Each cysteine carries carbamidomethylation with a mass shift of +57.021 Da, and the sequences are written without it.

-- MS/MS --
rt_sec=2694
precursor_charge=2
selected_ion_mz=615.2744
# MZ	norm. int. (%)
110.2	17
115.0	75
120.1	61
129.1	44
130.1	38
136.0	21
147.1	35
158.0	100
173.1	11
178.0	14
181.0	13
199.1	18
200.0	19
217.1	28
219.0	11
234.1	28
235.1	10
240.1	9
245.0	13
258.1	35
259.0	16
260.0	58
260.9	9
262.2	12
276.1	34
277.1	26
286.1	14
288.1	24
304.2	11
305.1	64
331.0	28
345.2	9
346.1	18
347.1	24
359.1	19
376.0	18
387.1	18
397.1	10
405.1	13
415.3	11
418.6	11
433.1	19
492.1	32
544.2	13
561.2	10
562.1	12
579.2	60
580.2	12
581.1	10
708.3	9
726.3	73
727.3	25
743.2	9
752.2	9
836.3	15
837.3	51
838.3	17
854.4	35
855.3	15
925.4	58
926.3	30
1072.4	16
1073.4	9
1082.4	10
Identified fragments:
120.1  F immonium
129.1  y1-H2O
147.1  y1
158.0  b1
258.1  y2-H2O
276.1  y2
288.1  b2-NH3
305.1  b2
359.1  b3-NH3
376.0  b3
387.1  y3-H2O
405.1  y3
492.1  y4
561.2  y5-H2O
579.2  y5
580.2  y5 iso1
708.3  y6-H2O
726.3  y6
727.3  y6 iso1
854.4  y7
855.3  y7 iso1
925.4  y8
926.3  y8 iso1
1072.4  y9
1073.4  y9 iso1
Assignment: [Carbamyl]-NFAQFSSEEK (0.85)
Chemical formula: C53H76N14O20
Calculated mass: 1228.5360 Da
Backbone bonds with an ion: 9 of 9
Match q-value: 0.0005
Precursor neutral mass: 1228.534 Da
Order not shown by the fragments: none

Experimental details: Digest: trypsin. Fragmentation was done with HCD. Low-resolution MS/MS; allow 0.5 m/z on fragment masses.